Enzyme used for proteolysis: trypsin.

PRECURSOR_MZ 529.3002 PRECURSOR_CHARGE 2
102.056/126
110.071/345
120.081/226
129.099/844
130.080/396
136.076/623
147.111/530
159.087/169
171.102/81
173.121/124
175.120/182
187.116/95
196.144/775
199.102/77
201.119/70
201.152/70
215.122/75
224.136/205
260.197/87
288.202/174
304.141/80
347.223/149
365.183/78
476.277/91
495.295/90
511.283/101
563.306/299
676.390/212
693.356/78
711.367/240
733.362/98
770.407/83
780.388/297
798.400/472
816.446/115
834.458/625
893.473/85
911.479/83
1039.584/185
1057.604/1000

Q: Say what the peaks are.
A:
129.099,y1-H2O+
147.111,y1+
224.136,b2-H2O+
260.197,y2+
347.223,y3+
495.295,b4+
563.306,y5+
693.356,b6-H2O+
711.367,b6+
770.407,a7+
780.388,b7-H2O+
798.400,b7+
816.446,y7+
893.473,b8-H2O+
911.479,b8+

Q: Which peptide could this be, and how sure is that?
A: QLPRSESLK
Probability: 0.99
Other contenders: n/a

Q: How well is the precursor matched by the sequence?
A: -6.5 ppm, based on a calculated m/z of 529.3037.

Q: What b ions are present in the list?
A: b4, b6, b7 and b8.

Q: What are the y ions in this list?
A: y1, y2, y3, y5 and y7.